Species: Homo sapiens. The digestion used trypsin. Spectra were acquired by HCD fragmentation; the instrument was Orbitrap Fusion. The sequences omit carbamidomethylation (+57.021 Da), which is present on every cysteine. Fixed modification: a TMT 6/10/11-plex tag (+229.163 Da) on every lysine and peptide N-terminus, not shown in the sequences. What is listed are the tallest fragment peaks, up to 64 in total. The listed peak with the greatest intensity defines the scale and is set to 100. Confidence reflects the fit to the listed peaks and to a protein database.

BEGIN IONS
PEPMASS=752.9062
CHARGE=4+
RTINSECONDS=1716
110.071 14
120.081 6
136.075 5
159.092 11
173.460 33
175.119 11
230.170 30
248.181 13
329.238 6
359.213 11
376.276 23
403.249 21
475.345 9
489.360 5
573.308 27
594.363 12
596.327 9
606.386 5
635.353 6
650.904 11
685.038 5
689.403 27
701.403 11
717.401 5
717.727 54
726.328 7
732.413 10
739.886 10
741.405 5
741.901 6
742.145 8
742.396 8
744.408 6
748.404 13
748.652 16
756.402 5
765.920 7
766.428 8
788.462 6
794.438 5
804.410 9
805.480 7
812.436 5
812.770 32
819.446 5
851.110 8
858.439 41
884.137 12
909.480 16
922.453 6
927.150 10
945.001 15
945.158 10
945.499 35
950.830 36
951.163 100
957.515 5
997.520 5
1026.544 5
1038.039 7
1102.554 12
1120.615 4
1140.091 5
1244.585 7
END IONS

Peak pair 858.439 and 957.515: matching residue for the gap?
The gap equals 99.076 and corresponds to valine (V), which has a residue mass of 99.068.

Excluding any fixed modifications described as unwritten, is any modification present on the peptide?
The answer is no.

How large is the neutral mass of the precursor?
3007.596 Da, from (m/z − 1.00728) × 4.

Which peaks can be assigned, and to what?
ion	m/z
y1	175.12
y5	805.48
y5²⁺	403.25
y7	1120.62
y8²⁺	596.33
y11²⁺	739.89
y12²⁺	804.41
y14²⁺	1026.54
y15³⁺	717.73
y18³⁺	812.77
y19³⁺	851.11
y20³⁺	884.14
b1	359.21
b3	573.31
b6	858.44
b7	957.52
b9²⁺	701.40
b10²⁺	765.92
b11²⁺	794.44
b13²⁺	909.48
b14²⁺	945.00
b15²⁺	1038.04
b16²⁺	1102.55
b20³⁺	945.50
y5-NH3	788.46
p-H2O⁴⁺	748.40
p-NH3⁴⁺	748.65
Imm-W	159.09
cleaved tag	230.17
b10²⁺ isotope	766.43

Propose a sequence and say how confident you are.
EVDGLDVSKEGTEAWEAAMKR
Reliability: almost certain